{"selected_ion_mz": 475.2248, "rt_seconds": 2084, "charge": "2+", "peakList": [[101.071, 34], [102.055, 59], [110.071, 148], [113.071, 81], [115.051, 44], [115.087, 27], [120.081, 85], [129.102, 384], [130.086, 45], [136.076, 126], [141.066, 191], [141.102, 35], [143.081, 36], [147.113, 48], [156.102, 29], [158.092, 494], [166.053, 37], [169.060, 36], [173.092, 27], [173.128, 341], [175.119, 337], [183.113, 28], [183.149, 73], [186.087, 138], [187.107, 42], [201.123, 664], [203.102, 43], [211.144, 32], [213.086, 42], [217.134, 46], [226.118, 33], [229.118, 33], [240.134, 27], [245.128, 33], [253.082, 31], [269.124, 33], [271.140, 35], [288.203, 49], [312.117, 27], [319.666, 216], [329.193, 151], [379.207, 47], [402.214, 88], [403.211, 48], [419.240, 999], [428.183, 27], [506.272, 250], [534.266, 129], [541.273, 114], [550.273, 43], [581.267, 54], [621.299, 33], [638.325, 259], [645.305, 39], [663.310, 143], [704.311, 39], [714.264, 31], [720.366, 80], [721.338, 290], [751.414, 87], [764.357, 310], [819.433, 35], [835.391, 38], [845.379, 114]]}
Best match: NATEDPFR (confidence 99%)
Monoisotopic mass: 948.4301 Da | Error: +5.2 ppm | Intensity explained: 38% | Bonds covered: 6 of 7 | Source protein: U1 small nuclear ribonucleoprotein 70 kDa (snRNP-U1-70K, P17133) | Residues: 95-102
Fragment assignments: 102.055 [imm(E)] | 120.081 [imm(F)] | 158.092 [a2] | 169.060 [b2-NH3] | 175.119 [y1] | 186.087 [b2] | 269.124 [b3-H2O] | 402.214 [y3-NH3] | 419.240 [y3] | 534.266 [y4] | 645.305 [y5-H2O] | 663.310 [y5] | 764.357 [y6] | 835.391 [y7]

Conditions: The sample under study is from Drosophila melanogaster. Cleavage enzyme: trypsin. Which instrument and fragmentation? Q Exactive and HCD.